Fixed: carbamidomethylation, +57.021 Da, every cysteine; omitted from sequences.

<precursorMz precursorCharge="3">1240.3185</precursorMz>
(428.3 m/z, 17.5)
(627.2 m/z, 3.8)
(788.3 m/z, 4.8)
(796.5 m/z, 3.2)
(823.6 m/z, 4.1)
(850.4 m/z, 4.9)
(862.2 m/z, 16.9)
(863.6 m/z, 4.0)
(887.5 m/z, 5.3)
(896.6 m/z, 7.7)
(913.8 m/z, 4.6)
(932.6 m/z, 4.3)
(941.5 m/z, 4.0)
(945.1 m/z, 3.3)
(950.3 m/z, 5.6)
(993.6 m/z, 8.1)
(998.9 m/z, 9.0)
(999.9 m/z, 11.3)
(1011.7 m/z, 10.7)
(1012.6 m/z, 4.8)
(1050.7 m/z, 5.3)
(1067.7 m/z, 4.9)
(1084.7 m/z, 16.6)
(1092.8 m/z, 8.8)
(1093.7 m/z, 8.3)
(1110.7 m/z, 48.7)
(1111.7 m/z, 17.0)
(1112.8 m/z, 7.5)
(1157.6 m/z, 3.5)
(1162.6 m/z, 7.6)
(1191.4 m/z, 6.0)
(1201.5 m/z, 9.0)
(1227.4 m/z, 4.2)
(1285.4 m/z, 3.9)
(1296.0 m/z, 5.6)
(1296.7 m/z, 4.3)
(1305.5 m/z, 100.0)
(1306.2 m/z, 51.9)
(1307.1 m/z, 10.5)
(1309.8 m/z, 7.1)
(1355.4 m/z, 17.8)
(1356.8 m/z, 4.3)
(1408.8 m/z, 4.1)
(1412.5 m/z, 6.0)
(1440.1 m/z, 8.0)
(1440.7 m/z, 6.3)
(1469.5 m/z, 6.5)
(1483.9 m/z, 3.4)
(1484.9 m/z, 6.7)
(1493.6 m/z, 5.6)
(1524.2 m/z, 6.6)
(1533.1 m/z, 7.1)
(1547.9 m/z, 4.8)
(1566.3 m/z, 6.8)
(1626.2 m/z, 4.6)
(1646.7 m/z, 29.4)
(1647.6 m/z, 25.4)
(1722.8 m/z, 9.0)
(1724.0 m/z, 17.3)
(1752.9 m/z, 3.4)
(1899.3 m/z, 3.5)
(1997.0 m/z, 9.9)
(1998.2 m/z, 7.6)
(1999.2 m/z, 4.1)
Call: [Carbamyl]-TLKIQDVGLVPMGGVMSGAVPAAAAQEAVEEDIPIAK [30%] / TLK[Carbamyl]IQDVGLVPMGGVMSGAVPAAAAQEAVEEDIPIAK [5%]
Same sequence; the site is what is uncertain.
Observed mass: 3717.934 Da
Fragment annotation under the best match: y4 = 428.3 | y14 = 1483.9 | y17 = 1722.8 | y17++ = 862.2 | y24++ = 1162.6 | y25++ = 1191.4 | y27++ = 1305.5 | y30++ = 1440.1 | b5 = 627.2 | b9 = 1011.7 | b10 = 1110.7 | b18++ = 913.8 | b20 = 1997.0 | b20++ = 998.9 | b33++ = 1646.7 | y8-H2O = 896.6 | b7-H2O = 823.6 | b9-H2O = 993.6 | b10-H2O = 1092.8 | b17-NH3 = 1752.9 | y10 or y22++ = 1084.7 | b9 iso1 = 1012.6 | b10 iso1 = 1111.7

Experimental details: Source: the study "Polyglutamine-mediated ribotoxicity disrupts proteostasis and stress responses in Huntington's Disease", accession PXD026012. Species in the dataset: Homo sapiens and Mus musculus. The sample: method: CID, ion trap MS/MS peak list (MaxQuant). Cleavage enzyme: trypsin. The fragment scans are low resolution (about ±0.5 m/z).